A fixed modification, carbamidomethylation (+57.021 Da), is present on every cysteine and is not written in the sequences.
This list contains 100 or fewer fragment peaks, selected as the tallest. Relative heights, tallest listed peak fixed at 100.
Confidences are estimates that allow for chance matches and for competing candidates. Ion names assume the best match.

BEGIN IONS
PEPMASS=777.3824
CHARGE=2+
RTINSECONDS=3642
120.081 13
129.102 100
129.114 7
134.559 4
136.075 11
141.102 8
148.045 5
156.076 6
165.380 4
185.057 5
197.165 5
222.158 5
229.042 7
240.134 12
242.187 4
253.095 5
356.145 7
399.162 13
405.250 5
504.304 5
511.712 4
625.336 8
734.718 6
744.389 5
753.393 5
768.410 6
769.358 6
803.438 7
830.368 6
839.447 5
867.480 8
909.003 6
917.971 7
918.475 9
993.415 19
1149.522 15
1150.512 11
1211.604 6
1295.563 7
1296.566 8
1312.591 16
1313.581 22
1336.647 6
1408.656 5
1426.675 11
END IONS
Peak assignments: {"993.415": "y7", "1312.591": "y10", "1149.522": "y9", "120.081": "imm F", "136.075": "imm Y", "1296.566": "y10-NH3 M+1", "1295.563": "y10-NH3", "129.114": "imm R", "830.368": "y6", "1408.656": "y11-NH3", "405.250": "b3", "242.187": "b2"}
Suggested sequence: KLYGVYCFRAYN
Certainty: 0.90
Mass error: +0.4 ppm
Bonds covered: 4 of 11
Organism: Homo sapiens
Residues whose order the peaks leave open: K1-L2, G4-V5, C7-N12

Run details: The specimen is from Homo sapiens. Experimental condition: material: frontal cortex; clinical group: Alzheimer's disease. The proteins had been digested by Lys-N. Spectra were acquired by HCD fragmentation; the instrument was Orbitrap Eclipse.